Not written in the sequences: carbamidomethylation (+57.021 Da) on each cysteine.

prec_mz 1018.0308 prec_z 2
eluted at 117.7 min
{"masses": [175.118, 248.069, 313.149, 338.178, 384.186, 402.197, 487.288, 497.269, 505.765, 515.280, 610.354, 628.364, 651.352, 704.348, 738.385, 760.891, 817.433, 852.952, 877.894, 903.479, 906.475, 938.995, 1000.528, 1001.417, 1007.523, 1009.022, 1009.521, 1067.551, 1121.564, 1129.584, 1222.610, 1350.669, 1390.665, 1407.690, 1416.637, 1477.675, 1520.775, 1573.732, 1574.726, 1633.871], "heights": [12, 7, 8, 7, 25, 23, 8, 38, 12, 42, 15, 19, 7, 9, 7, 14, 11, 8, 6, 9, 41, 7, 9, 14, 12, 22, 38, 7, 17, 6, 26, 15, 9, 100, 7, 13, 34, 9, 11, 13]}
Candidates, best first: {"SAATALIGQTNTPASGGAKYR": "99%"}
Theoretical neutral mass: 2034.0494 Da
Precursor mass error: -1.2 ppm
Share of listed intensity explained: 86%
Backbone bonds with an ion: 15 of 20
Order taken from the database: S1-A2, P13-A14, G16-K19
Peaks accounted for: 175.12 is y(1) | 313.15 is b(4)-H2O | 338.18 is y(2) | 384.19 is b(5)-H2O | 402.20 is b(5) | 487.29 is a(6) | 497.27 is b(6)-H2O | 515.28 is b(6) | 610.35 is b(7)-H2O | 628.36 is b(7) | 651.35 is y(6) | 704.35 is y(14)++ | 738.39 is y(7) | 760.89 is y(15)++ | 817.43 is y(16)++ | 852.95 is y(17)++ | 903.48 is y(18)++ | 906.48 is y(9) | 939.00 is y(19)++ | 1007.52 is y(10) | 1009.02 is precursor-H2O++ | 1009.52 is precursor-NH3++ | 1121.56 is y(11) | 1129.58 is b(12) | 1222.61 is y(12) | 1350.67 is y(13) | 1390.67 is y(14)-NH3 | 1407.69 is y(14) | 1520.78 is y(15) | 1633.87 is y(16)

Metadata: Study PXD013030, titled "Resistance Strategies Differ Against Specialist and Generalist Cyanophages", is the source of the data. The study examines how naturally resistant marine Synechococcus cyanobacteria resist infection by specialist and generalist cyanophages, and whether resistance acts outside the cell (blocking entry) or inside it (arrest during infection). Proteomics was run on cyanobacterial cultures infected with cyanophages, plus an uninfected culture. Sample conditions: organism: Synechococcus; treatment: cyanophage infection. Proteolytic enzyme: trypsin. Recorded with HCD fragmentation (instrument: Q Exactive).